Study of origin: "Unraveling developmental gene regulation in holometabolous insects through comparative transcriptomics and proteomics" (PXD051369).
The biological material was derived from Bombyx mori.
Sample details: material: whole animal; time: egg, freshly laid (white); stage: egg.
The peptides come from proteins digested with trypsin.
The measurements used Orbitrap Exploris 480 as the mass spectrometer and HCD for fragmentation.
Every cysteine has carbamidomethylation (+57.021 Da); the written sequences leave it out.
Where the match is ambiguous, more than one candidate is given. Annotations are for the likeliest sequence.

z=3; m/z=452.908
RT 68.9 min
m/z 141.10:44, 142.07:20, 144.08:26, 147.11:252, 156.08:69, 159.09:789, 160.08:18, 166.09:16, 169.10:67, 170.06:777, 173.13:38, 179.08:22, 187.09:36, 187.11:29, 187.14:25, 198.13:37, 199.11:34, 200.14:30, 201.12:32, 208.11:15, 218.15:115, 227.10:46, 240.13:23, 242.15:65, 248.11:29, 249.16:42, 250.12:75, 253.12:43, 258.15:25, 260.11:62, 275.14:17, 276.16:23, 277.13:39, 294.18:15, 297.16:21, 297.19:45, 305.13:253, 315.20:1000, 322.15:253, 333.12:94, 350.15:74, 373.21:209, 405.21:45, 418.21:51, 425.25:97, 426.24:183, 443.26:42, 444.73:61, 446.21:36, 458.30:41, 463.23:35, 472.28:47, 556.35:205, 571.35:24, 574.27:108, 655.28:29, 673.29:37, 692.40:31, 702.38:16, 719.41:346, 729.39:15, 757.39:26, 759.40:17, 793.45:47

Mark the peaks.
147.11 [y1 +K]; 276.16 [y2 +E]; 373.21 [y3 +P]; 187.11 [y3^2]; 472.28 [y4 +V]; 571.35 [y5 +V]; 258.15 [b2 +EK]; 673.29 [b5 +WND]; 240.13 [b2-H2O]; 655.28 [b5-H2O]; 159.09 [imm(W)]

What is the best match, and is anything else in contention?
  EKWNDLVVPEK, 0.90

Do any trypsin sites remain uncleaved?
1, C-terminal to K2.

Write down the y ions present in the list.
y1, y2, y3, y4 and y5.

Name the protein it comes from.
Apolipophorins (A0A8R2AHC4), residues 2595 to 2605 (other genes whose proteins hold it: 2).

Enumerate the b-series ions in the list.
b2 and b5.